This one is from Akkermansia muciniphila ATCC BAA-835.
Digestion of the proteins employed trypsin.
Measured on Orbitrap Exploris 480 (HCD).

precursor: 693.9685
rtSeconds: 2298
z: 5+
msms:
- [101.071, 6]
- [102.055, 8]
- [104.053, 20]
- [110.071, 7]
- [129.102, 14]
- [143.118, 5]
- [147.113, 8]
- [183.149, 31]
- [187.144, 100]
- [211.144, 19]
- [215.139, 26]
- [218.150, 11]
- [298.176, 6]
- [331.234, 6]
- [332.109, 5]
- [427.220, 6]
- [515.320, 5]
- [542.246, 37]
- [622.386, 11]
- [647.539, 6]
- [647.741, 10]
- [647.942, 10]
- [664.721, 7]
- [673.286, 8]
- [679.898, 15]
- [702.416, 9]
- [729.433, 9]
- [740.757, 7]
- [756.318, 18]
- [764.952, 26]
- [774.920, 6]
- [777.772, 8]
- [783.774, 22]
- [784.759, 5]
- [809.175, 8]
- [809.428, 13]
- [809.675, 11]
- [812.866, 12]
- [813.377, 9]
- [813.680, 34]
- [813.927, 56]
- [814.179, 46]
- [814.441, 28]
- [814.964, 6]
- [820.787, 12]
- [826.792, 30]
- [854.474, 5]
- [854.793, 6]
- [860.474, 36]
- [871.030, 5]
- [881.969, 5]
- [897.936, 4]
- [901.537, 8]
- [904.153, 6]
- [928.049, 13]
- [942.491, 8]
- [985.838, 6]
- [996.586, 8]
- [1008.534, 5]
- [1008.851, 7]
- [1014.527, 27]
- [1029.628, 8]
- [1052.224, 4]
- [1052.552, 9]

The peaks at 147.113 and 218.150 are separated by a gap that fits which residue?
The distance between the peaks is 71.037, which fits the residue mass of alanine (A), 71.037.

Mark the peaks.
187.144 a2, 542.246 int. PLSED, 860.474 y23+++, 183.149 int. LP-CO, 826.792 y22+++, 1014.527 y27+++, 764.952 y14++, 215.139 b2, 783.774 y21+++, 104.053 imm(M), 211.144 int. LP, 679.898 y12++, 129.102 y1-H2O, 928.049 y17++, 622.386 y11++, 218.150 y2, 702.416 y19+++, 729.433 y13++, 102.055 imm(E), 673.286 int. PLSEDM, 1029.628 y9, 996.586 y18++, 147.113 y1, 901.537 y8, 942.491 y25+++, 664.721 y18+++, 740.757 y20+++, 110.071 imm(H), 298.176 int. PLS, 331.234 y3, 904.153 y24+++, 427.220 int. PLSE, 871.030 y16++, 515.320 y9++, 332.109 int. SED

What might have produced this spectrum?
TLPLSEDMTEEDLHNLVAVDTIKDKDLVLAK
Estimated probability: 99%

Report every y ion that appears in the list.
y1, y2, y3, y8, y9, y11, y12, y13, y14, y16, y17, y18, y19, y20, y21, y22, y23, y24, y25 and y27.

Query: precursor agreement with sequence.
The m/z calculates to 693.9665, so the error is +2.9 ppm.

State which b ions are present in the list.
b2.